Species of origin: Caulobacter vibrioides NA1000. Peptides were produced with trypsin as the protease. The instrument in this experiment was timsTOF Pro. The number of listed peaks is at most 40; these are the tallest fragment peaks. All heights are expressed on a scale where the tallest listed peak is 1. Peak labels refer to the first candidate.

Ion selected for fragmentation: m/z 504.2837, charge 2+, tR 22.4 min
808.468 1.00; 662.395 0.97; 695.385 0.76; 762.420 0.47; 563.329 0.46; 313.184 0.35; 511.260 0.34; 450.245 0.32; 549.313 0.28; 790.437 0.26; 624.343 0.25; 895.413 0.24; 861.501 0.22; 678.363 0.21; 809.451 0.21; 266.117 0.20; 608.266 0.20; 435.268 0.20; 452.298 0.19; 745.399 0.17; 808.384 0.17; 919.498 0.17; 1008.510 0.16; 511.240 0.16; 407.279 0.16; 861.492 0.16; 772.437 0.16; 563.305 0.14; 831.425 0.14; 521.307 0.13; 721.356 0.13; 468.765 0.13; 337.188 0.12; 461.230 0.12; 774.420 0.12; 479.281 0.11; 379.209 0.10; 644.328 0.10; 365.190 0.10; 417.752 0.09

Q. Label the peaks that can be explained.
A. 511.26 y4; 624.34 y5 +L; 695.39 y6 +A; 808.47 y7 +L; 468.77 y8 2+ +Q; 313.18 b3 +AQL; 762.42 b7; 861.49 b8 +V; 678.36 y6-NH3; 919.50 y8-NH3; 745.40 b7-NH3; 365.19 HQV internal; 379.21 LHQ internal; 435.27 LALH internal; 450.25 ALHQ internal

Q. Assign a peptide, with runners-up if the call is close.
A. AQLALHQVQ
Match confidence: 99%
Other candidates: none in contention

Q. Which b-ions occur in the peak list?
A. b3, b7 and b8.

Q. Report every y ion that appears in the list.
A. y4, y5, y6, y7 and y8.

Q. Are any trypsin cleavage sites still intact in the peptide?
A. None were missed.